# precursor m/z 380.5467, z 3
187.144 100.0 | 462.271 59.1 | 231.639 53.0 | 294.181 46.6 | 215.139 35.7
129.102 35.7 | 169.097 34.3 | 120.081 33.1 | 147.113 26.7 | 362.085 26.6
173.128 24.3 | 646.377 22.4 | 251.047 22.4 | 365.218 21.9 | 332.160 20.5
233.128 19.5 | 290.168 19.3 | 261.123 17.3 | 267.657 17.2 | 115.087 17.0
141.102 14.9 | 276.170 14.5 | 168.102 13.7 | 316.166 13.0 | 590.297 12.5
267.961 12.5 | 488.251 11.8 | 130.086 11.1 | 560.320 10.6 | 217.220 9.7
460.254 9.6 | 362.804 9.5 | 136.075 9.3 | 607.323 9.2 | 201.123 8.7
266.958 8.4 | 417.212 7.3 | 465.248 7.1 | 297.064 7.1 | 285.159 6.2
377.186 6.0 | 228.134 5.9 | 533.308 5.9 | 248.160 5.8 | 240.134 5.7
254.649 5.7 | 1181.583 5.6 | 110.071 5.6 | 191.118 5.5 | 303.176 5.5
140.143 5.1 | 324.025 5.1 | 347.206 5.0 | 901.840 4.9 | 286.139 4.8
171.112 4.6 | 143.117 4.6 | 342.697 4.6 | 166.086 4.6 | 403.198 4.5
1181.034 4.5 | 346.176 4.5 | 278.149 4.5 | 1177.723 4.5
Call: FKPYAAPAFK [almost certain]
Molecular formula: C58H82N12O12
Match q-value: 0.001
From protein: Uncharacterized protein (A0A0F7SS99)
Protein positions: 66-75
Measured neutral mass: 1138.618 Da
Assignments: 147.11 [y1], 294.18 [y2], 365.22 [y3], 462.27 [y4], 231.64 [y4^2+], 533.31 [y5], 276.17 [b2], 607.32 [b5], 129.10 [y1-H2O], 130.09 [y1-NH3], 347.21 [y3-H2O], 590.30 [b5-NH3], 240.13 [internal AAP], 316.17 [internal PAF], 332.16 [internal PYA], 403.20 [internal PYAA], 460.25 [internal KPYA], 120.08 [immonium F], 136.08 [immonium Y]

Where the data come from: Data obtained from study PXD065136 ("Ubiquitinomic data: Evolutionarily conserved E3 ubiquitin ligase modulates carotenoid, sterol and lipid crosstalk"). The sample originates from Phaffia rhodozyma. Recorded for this sample: strain: CBS 6938; material: cells; time: 12 h culture; extract: K-ε-GG ubiquitin remnant peptide enrichment. The enzyme used for digestion was trypsin. Spectra from Q Exactive HF-X, fragmentation method HCD.